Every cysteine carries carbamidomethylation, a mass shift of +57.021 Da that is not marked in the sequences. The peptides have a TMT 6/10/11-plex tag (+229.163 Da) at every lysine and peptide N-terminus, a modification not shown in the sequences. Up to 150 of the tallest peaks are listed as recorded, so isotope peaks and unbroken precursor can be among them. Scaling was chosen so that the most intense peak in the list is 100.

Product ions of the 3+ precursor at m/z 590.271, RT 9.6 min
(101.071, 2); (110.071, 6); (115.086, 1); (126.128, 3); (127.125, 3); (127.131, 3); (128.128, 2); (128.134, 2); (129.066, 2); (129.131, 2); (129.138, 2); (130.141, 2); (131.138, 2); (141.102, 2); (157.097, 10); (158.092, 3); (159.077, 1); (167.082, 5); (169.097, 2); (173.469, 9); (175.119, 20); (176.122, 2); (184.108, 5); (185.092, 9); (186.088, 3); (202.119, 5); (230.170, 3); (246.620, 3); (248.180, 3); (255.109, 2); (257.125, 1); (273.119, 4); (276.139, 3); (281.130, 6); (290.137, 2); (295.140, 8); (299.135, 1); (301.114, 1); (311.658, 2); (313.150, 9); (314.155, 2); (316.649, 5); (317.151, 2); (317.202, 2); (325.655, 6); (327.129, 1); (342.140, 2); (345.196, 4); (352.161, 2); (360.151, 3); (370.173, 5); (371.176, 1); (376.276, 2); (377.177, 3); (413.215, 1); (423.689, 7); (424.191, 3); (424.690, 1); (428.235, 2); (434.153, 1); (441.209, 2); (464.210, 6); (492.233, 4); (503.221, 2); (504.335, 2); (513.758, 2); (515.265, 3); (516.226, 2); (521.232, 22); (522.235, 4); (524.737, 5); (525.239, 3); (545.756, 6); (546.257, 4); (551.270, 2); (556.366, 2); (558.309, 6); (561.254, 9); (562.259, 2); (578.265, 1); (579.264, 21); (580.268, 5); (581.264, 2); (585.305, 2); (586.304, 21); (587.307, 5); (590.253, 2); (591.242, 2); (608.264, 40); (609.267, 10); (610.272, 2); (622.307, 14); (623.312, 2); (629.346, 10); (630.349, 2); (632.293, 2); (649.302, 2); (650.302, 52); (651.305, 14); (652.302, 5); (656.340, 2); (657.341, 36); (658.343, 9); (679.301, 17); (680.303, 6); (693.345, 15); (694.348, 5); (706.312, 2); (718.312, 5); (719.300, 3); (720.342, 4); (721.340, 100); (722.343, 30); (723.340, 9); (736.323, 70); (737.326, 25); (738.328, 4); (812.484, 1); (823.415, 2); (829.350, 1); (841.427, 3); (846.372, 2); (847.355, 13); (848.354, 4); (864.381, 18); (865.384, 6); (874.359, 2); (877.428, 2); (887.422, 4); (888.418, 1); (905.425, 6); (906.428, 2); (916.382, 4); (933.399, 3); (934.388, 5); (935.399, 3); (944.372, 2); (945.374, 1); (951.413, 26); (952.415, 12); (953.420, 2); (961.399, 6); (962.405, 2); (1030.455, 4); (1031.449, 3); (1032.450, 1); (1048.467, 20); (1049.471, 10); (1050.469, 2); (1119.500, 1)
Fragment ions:
ion	m/z
Imm-Q	101.071
tag reporter	126.128
tag reporter	127.125
tag reporter	127.131
tag reporter	128.128
tag reporter	128.134
internal GA	129.066
tag reporter	129.131
tag reporter	129.138
tag reporter	130.141
tag reporter	131.138
internal AP-CO	141.102
internal PS-CO	157.097
y1-NH3	158.092
internal SA	159.077
internal PS-H2O	167.082
internal AP	169.097
y1	175.119
y1 iso1	176.122
internal PS	185.092
internal QG	186.088
cleaved tag	230.170
internal QGA	257.125
y2-NH3	273.119
internal PSQ-H2O	295.140
internal PSQ	313.150
internal PSQ iso1	314.155
a1	317.202
b1	345.196
y3-NH3	360.151
internal PSQG	370.173
internal PSQG iso1	371.176
y3	377.177
y9-H2O++	423.689
y9-H2O++ iso1	424.191
y9-H2O++ iso2	424.690
b2-CH4SO	428.235
internal PSQGA	441.209
y4	464.210
b2	492.233
y5-H2O	503.221
b3-CH4SO	515.265
y11-NH3++	516.226
y5	521.232
y5 iso1	522.235
y11++	524.737
y11++ iso1	525.239
a3	551.270
b3-H2O	561.254
b3-H2O iso1	562.259
b3	579.264
b3 iso1	580.268
b4-CH4SO	586.304
b4-CH4SO iso1	587.307
y6	608.264
y6 iso1	609.267
y6 iso2	610.272
a4	622.307
a4 iso1	623.312
b4-H2O	632.293
b4	650.302
b4 iso1	651.305
b5-CH4SO	657.341
b5-CH4SO iso1	658.343
y7	679.301
y7 iso1	680.303
a5	693.345
a5 iso1	694.348
y8-H2O	718.312
y8-NH3	719.300
b5	721.340
b5 iso1	722.343
b5 iso2	723.340
y8	736.323
y8 iso1	737.326
y8 iso2	738.328
b7-CH4SO	841.427
y9-H2O	846.372
y9-NH3	847.355
y9-NH3 iso1	848.354
y9	864.381
y9 iso1	865.384
a7	877.428
b7-H2O	887.422
b7-H2O iso1	888.418
b7	905.425
b7 iso1	906.428
y10-H2O	933.399
y10-NH3	934.388
y10-NH3 iso1	935.399
y10	951.413
y10 iso1	952.415
y10 iso2	953.420
y11-H2O	1030.455
y11-H2O iso1	1031.449
y11-H2O iso2	1032.450
y11	1048.467
y11 iso1	1049.471
y11 iso2	1050.469
y12	1119.500
Peptide candidates:
- DM[Oxidation]SAAPSQGASGSSDR [very strong, 99%]
Chemical formula: C65[13C]4H114N21[15N]O30S
Monoisotopic mass: 1767.7896 Da
Explained intensity: 86%
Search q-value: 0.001
Source protein: C3H1-type domain-containing protein (CTHT_0009160, G0S088)
Organism: Chaetomium thermophilum
Order taken from the database: S14-D15

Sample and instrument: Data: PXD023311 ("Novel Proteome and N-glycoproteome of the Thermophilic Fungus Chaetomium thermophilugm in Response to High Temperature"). The sample analysed here came from Thermochaetoides thermophila. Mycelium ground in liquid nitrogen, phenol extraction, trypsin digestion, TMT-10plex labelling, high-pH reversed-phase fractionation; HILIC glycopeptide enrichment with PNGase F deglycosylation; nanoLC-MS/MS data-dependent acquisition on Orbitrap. Sample details: strain: CGMCC 3.17990; material: mycelium; medium: CCM medium; time: 3 days growth; temperature: 30, 50 and 55 °C mixed in one TMT set; fraction: 2. Enzyme: trypsin. The spectra come from Q Exactive Plus, and fragmentation was by HCD.